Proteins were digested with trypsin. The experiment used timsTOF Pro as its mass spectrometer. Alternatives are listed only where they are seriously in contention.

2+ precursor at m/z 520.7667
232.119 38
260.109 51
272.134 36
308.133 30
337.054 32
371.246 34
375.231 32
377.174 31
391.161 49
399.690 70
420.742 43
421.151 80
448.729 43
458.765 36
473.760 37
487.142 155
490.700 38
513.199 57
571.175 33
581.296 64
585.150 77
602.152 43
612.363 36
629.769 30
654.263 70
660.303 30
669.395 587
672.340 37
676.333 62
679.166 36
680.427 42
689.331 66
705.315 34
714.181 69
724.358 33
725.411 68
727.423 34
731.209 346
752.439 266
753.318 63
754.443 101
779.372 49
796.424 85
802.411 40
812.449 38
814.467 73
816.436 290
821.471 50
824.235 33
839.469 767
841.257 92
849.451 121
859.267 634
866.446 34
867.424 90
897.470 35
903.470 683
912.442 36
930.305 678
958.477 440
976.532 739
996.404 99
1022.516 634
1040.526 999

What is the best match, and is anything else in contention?
HSM[+15.9949]GPQVIR (confidence 0.99)

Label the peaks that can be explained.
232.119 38 unknown
260.109 51 unknown
272.134 36 unknown
308.133 30 b3-CH4SO
337.054 32 unknown
371.246 34 unknown
375.231 32 unknown
377.174 31 b7 2+
391.161 49 unknown
399.690 70 unknown
420.742 43 unknown
421.151 80 unknown
448.729 43 unknown
458.765 36 unknown
473.760 37 unknown
487.142 155 unknown
490.700 38 unknown
513.199 57 unknown
571.175 33 unknown
581.296 64 unknown
585.150 77 unknown
602.152 43 unknown
612.363 36 unknown
629.769 30 unknown
654.263 70 b6
660.303 30 unknown
669.395 587 y6
672.340 37 unknown
676.333 62 unknown
679.166 36 unknown
680.427 42 unknown
689.331 66 b7-CH4SO
705.315 34 unknown
714.181 69 unknown
724.358 33 unknown
725.411 68 unknown
727.423 34 unknown
731.209 346 unknown
752.439 266 y7-CH4SO
753.318 63 unknown
754.443 101 unknown
779.372 49 unknown
796.424 85 unknown
802.411 40 unknown
812.449 38 unknown
814.467 73 unknown
816.436 290 y7
821.471 50 unknown
824.235 33 unknown
839.469 767 y8-CH4SO
841.257 92 unknown
849.451 121 unknown
859.267 634 unknown
866.446 34 unknown
867.424 90 unknown
897.470 35 unknown
903.470 683 y8
912.442 36 unknown
930.305 678 unknown
958.477 440 unknown
976.532 739 unknown
996.404 99 unknown
1022.516 634 unknown
1040.526 999 prec

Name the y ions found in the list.
y6, y7 and y8.

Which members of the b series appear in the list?
b6 and b7.

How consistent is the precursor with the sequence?
Theory gives m/z 520.7689; the error is then -4.3 ppm.